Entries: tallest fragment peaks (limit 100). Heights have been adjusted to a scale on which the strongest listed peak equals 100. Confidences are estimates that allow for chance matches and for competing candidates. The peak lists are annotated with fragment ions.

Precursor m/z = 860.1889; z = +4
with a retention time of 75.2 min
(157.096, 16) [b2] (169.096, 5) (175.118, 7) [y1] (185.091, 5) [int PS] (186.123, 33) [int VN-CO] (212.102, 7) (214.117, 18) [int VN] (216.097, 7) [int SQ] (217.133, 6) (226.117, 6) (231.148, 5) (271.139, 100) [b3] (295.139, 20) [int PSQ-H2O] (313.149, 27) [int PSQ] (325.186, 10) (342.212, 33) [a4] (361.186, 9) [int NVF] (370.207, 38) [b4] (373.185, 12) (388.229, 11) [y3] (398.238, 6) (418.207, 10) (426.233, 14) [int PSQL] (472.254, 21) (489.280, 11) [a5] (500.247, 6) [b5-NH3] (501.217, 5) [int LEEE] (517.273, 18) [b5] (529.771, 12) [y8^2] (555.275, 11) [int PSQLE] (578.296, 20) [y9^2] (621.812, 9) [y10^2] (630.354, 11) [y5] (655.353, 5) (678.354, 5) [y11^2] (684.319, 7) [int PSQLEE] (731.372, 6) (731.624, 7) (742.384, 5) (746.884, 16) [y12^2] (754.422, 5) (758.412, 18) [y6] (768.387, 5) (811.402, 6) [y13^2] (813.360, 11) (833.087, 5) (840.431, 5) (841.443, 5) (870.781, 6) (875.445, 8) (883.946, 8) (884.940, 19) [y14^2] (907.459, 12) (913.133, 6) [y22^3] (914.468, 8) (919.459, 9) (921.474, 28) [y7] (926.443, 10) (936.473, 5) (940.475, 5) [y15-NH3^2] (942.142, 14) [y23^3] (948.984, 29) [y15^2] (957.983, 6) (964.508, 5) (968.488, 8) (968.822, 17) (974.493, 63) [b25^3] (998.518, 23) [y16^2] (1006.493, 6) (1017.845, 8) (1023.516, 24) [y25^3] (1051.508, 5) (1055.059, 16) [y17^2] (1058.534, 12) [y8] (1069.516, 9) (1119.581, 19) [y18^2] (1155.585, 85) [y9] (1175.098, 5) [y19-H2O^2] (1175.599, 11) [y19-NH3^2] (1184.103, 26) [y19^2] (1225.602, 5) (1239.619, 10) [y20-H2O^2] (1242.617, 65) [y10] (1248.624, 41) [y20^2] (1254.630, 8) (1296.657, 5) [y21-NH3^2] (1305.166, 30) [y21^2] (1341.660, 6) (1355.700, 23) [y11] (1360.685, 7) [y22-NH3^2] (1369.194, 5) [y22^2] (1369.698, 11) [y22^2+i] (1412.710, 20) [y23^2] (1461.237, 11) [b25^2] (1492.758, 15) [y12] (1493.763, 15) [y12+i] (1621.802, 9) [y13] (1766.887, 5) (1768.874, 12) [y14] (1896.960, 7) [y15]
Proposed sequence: GVNVFPSQLEEEIVKFEHLSPHYQLEVNR
Chance of being right: 0.99
PTMs: none
Formula: C156H237N41O47
Precursor mass error: -4.4 ppm
Bond coverage: 26 of 28
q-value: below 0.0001

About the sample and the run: Enzyme: trypsin. The instrument was Orbitrap Fusion Lumos, and the fragmentation method was HCD.